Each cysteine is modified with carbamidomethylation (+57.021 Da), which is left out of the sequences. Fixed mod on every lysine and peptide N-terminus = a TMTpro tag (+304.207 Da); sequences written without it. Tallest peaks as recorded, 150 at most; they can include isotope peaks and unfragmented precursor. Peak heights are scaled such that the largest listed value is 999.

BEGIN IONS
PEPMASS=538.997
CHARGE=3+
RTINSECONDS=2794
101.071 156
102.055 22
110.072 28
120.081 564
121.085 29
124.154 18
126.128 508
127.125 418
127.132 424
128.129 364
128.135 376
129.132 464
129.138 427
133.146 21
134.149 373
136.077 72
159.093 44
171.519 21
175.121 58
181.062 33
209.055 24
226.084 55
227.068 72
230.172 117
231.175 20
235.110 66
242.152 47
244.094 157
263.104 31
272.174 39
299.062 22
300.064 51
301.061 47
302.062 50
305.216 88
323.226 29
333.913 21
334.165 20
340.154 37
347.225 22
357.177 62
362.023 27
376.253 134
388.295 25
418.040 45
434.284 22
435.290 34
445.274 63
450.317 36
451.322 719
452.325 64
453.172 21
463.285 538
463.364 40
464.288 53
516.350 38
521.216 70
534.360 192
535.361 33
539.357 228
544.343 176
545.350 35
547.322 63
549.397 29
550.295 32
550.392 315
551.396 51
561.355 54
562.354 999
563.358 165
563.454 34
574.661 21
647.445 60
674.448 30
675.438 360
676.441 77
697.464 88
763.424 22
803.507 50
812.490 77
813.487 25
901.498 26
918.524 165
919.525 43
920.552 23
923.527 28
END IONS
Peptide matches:
- ASVIQDFVK 0.99
Modified residues: only the fixed ones
Formula: C62[13C]14H125N13[15N]4O20
Calculated monoisotopic mass: 1613.9638 Da
Matched intensity: 84%
Backbone bonds with an ion: 8 of 8
Source protein: CGG triplet repeat-binding protein 1 (Cggbp1, Q8BHG9)
Protein's organism: Mus musculus
Measured neutral mass: 1613.969 Da
Marked peaks: b3+ (562.354); y1+ (451.322); imm F (120.081); b2+ (463.285); reporter (126.128); reporter (129.132); reporter (129.138); reporter (127.132); reporter (127.125); reporter (128.135); reporter (134.149); reporter (128.129); b4+ (675.438); y2+ (550.392); a3+ (534.360); b3-H2O+ (544.343); b3+ M+1 (563.358); b6+ (918.524); int QD (244.094); imm Q (101.071); b1+ (376.253); intact tag (305.216); y3+ (697.464); b4+ M+1 (676.441); y4+ (812.490); int DF-CO (235.110); y1+ M+1 (452.325); b2-H2O+ (445.274); int IQD (357.177); a4+ (647.445); b2+ M+1 (464.288); y2+ M+1 (551.396); b5+ (803.507); int IQ (242.152); b6+ M+1 (919.525); b3-H2O+ M+1 (545.350); a2+ (435.290); a3+ M+1 (535.361); int DF (263.104); imm F M+1 (121.085); y5-NH3+ (923.527); b6-NH3+ (901.498); y4+ M+1 (813.487); reporter (133.146)

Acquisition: This one is from Mus musculus. Experimental condition: material: medial prefrontal cortex. Protease: trypsin. Spectrometer: Orbitrap Fusion Lumos.